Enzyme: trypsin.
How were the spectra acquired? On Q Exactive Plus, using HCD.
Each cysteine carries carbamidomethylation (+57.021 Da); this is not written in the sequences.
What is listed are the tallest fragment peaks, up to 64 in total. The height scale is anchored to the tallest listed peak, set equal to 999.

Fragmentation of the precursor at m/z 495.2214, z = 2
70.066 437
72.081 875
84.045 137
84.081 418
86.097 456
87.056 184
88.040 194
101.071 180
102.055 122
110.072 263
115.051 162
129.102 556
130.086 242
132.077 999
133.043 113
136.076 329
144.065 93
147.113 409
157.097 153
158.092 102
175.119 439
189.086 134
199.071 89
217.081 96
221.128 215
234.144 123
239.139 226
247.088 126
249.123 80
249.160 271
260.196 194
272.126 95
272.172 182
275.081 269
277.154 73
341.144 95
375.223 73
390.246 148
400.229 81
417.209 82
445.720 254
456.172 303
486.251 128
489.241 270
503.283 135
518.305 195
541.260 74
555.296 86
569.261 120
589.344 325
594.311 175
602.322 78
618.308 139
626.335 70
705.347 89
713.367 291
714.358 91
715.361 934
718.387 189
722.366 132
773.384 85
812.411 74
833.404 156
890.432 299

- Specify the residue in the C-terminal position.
  K, lysine.

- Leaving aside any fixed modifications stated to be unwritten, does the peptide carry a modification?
  The answer is no.

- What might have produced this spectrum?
  NCPDQDLK [secure, 99%]

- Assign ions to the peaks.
  147.113: y1 | 260.196: y2 | 375.223: y3 | 503.283: y4 | 618.308: y5 | 715.361: y6 | 275.081: b2 | 129.102: y1-18 | 130.086: y1-17 | 486.251: y4-17 | 87.056: a1 | 247.088: a2 | 341.144: int. PDQ | 456.172: int. PDQD | 70.066: immonium P | 84.045: immonium Q-17 | 84.081: immonium K-17 | 86.097: immonium L/I | 88.040: immonium D | 101.071: immonium Q | 133.043: immonium C(cam)

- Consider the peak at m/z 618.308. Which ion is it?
  For m/z 618.308, the assignment is y5: the last 5 residues (DQDLK), charge 1+.

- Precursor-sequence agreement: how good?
  Error in ppm: -0.1 (calculated m/z 495.2215).

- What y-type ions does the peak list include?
  y1, y2, y3, y4, y5 and y6.